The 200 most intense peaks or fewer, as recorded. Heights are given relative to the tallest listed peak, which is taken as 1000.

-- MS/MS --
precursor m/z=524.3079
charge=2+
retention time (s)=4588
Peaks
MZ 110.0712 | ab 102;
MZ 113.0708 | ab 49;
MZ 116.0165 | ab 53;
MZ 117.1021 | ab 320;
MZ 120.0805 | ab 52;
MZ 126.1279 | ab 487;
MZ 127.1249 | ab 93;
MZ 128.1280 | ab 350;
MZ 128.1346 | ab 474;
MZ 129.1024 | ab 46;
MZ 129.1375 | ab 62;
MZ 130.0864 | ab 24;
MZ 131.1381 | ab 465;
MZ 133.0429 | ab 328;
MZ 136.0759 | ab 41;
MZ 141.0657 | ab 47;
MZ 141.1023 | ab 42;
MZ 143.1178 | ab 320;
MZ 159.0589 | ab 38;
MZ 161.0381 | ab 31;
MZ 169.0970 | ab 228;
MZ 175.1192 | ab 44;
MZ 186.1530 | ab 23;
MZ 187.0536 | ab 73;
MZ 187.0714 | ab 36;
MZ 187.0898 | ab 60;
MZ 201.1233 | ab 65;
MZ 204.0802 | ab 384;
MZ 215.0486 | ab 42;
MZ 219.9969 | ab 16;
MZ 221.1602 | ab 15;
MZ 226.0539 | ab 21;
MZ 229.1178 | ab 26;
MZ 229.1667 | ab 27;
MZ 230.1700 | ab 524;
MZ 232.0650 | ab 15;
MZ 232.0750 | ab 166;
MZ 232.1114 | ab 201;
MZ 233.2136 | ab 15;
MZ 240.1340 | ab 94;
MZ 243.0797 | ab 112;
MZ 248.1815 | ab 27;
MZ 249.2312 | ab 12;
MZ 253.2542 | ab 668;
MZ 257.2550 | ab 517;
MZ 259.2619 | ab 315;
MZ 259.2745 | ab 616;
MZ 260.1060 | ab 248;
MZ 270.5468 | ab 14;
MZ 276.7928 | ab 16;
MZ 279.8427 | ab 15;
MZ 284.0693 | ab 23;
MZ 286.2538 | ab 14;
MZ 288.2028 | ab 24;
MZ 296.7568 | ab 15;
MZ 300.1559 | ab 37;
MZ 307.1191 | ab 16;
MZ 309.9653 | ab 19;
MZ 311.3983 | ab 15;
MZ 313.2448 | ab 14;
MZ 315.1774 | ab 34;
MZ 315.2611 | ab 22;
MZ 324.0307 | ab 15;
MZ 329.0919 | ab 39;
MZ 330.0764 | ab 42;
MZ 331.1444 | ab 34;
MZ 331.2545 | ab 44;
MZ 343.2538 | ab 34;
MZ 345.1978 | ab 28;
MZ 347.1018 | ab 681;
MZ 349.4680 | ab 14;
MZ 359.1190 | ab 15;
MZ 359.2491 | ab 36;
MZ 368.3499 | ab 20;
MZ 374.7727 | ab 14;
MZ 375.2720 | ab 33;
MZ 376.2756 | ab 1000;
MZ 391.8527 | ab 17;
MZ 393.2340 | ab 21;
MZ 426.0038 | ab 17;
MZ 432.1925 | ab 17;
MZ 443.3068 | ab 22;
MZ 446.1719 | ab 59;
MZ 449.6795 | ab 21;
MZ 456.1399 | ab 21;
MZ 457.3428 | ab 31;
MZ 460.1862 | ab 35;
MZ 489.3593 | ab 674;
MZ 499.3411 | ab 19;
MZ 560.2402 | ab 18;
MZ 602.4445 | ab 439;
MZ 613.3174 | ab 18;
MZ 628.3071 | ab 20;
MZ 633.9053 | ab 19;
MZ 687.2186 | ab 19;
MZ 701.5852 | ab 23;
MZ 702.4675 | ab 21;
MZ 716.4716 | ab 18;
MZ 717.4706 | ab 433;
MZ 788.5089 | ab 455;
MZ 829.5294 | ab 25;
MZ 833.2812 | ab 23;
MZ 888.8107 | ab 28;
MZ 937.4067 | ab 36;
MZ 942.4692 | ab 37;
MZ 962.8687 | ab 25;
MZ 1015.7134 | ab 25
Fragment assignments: 126.1279 = reporter, 127.1249 = reporter, 128.1280 = reporter, 128.1346 = reporter, 129.1375 = reporter, 131.1381 = reporter, 133.0429 = immonium C(cam), 230.1700 = whole tag, 232.1114 = a2, 260.1060 = b2, 300.1559 = internal-ADL, 331.1444 = b3, 347.1018 = internal-C(cam)AD, 359.2491 = y1-17, 376.2756 = y1, 446.1719 = b4, 460.1862 = internal-C(cam)ADL, 489.3593 = y2, 602.4445 = y3, 717.4706 = y4, 788.5089 = y5
Top candidate: VC(cam)ADLIK(tmt) (high)
PTMs: carbamidomethylation on C2 and a TMT 6/10/11-plex tag on K7
Chemical formula: C43[13C]4H83N10[15N]O13S
Precursor mass error: +1.5 ppm
Share of listed intensity explained: 55%
Cleavages seen: 5 of 6
From protein: Small ribosomal subunit protein uS10 (MGAL_10B003180, A0A8B6BRL7)
Location: 51-57
Measured neutral mass: 1046.601 Da

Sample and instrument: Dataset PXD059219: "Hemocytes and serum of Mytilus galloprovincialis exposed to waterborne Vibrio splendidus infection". The sample under study is from Mytilus galloprovincialis. Sample details: run type: fraction series; material: hemocytes; tmt mix: 5 control and 5 Vibrio splendidus infected pools; fraction: high pH fraction 4. The digest was prepared with trypsin. The data come from LTQ Orbitrap Elite.